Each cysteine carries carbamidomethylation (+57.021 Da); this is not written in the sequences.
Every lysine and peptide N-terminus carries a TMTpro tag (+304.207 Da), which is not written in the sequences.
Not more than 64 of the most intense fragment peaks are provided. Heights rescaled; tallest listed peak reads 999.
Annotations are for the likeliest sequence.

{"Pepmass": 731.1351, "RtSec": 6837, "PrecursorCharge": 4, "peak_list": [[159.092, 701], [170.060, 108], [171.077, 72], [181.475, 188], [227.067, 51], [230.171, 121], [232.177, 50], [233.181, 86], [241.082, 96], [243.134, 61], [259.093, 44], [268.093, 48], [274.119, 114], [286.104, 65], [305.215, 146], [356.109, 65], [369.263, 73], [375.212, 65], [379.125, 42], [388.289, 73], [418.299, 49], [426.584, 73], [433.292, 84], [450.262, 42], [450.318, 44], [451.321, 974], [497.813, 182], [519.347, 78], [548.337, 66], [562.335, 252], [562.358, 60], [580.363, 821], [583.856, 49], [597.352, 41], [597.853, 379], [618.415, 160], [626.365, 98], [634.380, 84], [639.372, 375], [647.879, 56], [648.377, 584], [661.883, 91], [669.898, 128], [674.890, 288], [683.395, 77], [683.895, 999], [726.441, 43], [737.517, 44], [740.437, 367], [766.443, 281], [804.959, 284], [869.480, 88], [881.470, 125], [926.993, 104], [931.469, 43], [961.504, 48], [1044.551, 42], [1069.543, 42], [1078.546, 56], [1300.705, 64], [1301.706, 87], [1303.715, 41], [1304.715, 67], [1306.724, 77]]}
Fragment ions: 683.895 b7^2 | 451.321 y1 | 580.363 y2 | 159.092 Imm-W | 648.377 b6^2 | 597.853 b5^2 | 639.372 b6-H2O^2 | 740.437 b8^2 | 674.890 b7-H2O^2 | 804.959 b9^2 | 766.443 y3 | 562.335 b4^2 | 497.813 b3^2 | 305.215 cleaved tag | 881.470 y4 | 926.993 b11^2 | 241.082 internal EE-H2O | 869.480 b10^2 | 433.292 b2^2 | 369.263 b1^2 | 375.212 y3-NH3^2 | 243.134 internal LE | 562.358 y2-H2O | 1078.546 b14^2 | 961.504 b12-H2O^2 | 259.093 internal EE | 737.517 b1 | 1069.543 y6
Proposed peptide: KQEEATALEEDSTDWEK 0.99
PTMs: only the fixed ones | Formula: C108[13C]21H204N24[15N]6O45 | Precursor error: -0.4 ppm | Share of listed intensity explained: 74% | Protein: Synapse-associated protein 1 (Syap1, Q9D5V6) | Residues: 316-332

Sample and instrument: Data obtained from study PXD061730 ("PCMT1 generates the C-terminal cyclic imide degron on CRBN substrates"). The study's record names Homo sapiens and Mus musculus. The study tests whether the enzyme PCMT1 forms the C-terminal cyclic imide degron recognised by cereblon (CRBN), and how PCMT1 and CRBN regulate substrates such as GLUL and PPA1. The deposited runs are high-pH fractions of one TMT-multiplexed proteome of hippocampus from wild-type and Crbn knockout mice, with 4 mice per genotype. Sample details: run type: fraction series; material: hippocampus; tmt channels: wild type and Crbn knockout mice (4 each); fraction: 10. Protein cleavage by trypsin. Data were collected with HCD fragmentation on Orbitrap Eclipse.